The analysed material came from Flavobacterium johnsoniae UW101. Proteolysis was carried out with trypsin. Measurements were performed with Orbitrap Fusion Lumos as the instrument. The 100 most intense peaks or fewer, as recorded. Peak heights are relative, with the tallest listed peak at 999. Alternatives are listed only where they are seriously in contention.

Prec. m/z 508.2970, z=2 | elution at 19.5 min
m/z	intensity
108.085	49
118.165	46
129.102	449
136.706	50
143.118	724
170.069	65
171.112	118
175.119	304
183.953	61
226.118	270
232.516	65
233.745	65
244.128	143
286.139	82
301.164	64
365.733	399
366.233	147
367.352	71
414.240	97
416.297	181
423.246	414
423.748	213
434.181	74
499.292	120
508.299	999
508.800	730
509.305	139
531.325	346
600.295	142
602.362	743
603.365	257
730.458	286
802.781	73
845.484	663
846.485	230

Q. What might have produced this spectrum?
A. GIDKADIKR
Confidence in the match: high, 99%

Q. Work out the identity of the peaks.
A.
- y1, 175.119
- y3, 416.297
- y4, 531.325
- y5, 602.362
- y6, 730.458
- y6^2, 365.733
- y7, 845.484
- y7^2, 423.246
- b2, 171.112
- b3, 286.139
- b6, 600.295
- a2, 143.118
- precursor-H2O^2, 499.292
- precursor^2, 508.299
- internal-DK, 244.128
- y6^2 13C, 366.233
- y7^2 13C, 423.748
- precursor^2 13C, 508.800
- precursor^2 13C2, 509.305
- y5 13C, 603.365
- y7 13C, 846.485

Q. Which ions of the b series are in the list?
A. b2, b3 and b6.

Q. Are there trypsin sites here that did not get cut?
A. The chain stayed uncut after K4 and K8, which makes 2.